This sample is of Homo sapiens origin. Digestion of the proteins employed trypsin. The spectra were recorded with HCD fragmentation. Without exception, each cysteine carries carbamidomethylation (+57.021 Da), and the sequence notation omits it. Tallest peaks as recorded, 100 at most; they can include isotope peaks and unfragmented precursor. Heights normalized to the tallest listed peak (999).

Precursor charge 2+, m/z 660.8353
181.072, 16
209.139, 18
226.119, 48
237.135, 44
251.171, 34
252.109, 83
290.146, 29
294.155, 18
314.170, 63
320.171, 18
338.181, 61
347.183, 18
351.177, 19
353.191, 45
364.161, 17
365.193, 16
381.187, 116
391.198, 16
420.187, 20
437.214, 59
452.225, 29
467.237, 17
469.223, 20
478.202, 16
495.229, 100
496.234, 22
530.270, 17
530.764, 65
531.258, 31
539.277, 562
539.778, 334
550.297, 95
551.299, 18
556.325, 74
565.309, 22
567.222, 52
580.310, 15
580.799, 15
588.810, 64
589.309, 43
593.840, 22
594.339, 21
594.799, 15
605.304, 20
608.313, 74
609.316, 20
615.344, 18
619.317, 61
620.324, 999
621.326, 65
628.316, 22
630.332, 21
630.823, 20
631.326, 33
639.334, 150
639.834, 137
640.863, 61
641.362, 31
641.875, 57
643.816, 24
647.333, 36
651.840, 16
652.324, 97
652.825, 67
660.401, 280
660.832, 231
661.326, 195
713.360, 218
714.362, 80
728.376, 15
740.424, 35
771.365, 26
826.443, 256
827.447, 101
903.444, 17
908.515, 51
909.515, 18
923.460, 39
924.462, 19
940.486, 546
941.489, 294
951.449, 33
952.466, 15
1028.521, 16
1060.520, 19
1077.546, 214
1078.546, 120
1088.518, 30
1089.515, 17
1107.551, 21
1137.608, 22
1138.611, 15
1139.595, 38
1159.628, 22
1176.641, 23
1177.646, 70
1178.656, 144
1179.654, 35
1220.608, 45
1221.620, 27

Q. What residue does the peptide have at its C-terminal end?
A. Arginine (R).

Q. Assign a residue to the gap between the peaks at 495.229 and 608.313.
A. A gap of 113.084 fits leucine or isoleucine (L/I), residue mass 113.084.

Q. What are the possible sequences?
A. [Carbamyl]-TVHNLYLFDR [0.99]

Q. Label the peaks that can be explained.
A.
y2: 290.146
y3: 437.214
y4: 550.297
y5: 713.360
y6: 826.443
y7: 940.486
y8: 1077.546
y8(2+): 539.277
y9(2+): 588.810
b3: 381.187
b4: 495.229
b5: 608.313
y3-NH3: 420.187
y7-NH3: 923.460
y8-NH3: 1060.520
y8-H2O(2+): 530.270
y8-NH3(2+): 530.764
b2-H2O: 226.119
b4-NH3: 478.202
a3: 353.191
a4: 467.237
parent-NH3(2+): 652.324
parent(2+): 660.832
internal-VH-CO: 209.139
internal-VH: 237.135
internal-HN: 252.109
internal-VHN: 351.177
internal-HNL: 365.193
internal-NLY: 391.198
b4 M+1: 496.234
y8(2+) M+1: 539.778
y4 M+1: 551.299
y9(2+) M+1: 589.309
b5 M+1: 609.316
parent-NH3(2+) M+1: 652.825
y5 M+1: 714.362
y6 M+1: 827.447
y7-NH3 M+1: 924.462
y7 M+1: 941.489
y8 M+1: 1078.546

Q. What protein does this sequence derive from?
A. Trafficking protein particle complex subunit 1 (TRAPPC1, Q9Y5R8), residues 2 to 11.

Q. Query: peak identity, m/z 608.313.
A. For m/z 608.313, the assignment is b5: the first 5 residues (TVHNL), charge 1+.

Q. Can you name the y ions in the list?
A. y2, y3, y4, y5, y6, y7, y8 and y9.